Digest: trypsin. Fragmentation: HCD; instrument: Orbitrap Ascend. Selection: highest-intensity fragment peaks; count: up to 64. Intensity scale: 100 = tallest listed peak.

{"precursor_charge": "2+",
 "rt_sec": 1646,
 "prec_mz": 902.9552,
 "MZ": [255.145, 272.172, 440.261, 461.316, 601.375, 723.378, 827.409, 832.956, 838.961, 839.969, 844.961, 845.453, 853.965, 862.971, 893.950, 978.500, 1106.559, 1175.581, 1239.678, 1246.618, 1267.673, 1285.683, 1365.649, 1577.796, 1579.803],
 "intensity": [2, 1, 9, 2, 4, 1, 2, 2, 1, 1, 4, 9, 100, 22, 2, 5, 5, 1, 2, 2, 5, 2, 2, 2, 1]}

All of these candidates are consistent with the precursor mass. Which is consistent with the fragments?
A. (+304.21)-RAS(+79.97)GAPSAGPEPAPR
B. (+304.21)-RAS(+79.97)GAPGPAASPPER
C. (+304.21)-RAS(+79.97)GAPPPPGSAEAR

A = (+304.21)-RAS(+79.97)GAPSAGPEPAPR. The matched b and y ions number 8 for A, 4 for B and 4 for C.

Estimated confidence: 99%
Ion assignments: 255.145 [y2-NH3], 272.172 [y2], 440.261 [y4], 461.316 [b1], 601.375 [b3-H3PO4], 723.378 [y7], 827.409 [b5], 853.965 [precursor-H3PO4^2], 893.950 [precursor-H2O^2], 978.500 [y10], 1106.559 [y12], 1175.581 [y13-H3PO4], 1246.618 [y14-H3PO4], 1267.673 [b11-H3PO4], 1365.649 [b11]